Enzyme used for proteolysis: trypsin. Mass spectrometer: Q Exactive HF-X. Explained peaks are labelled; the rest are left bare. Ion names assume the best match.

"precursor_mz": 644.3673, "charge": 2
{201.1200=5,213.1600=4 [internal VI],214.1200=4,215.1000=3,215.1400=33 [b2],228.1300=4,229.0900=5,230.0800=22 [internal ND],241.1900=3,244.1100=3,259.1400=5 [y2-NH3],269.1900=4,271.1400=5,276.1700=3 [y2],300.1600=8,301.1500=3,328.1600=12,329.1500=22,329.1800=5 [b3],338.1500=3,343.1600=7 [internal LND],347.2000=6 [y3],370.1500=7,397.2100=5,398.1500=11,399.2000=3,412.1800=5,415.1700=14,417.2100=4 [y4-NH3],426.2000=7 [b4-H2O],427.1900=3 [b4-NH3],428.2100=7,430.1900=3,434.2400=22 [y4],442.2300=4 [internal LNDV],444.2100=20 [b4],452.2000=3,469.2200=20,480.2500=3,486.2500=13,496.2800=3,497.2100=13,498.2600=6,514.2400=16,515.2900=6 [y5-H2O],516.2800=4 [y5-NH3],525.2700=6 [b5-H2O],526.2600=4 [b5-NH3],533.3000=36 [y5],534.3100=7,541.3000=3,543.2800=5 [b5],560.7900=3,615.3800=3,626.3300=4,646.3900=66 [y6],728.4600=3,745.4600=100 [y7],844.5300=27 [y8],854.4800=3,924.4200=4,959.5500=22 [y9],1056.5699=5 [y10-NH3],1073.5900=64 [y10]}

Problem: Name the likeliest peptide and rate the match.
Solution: TLNDVVIVSATR
Confidence: very strong
Runners-up: none close

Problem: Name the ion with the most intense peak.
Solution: m/z 745.4600 corresponds to y7, i.e. the last 7 residues (VIVSATR), charge 1+.

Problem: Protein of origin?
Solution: Acetyl-CoA acetyltransferase, mitochondrial (Acat1, P17764), residues 35 to 46.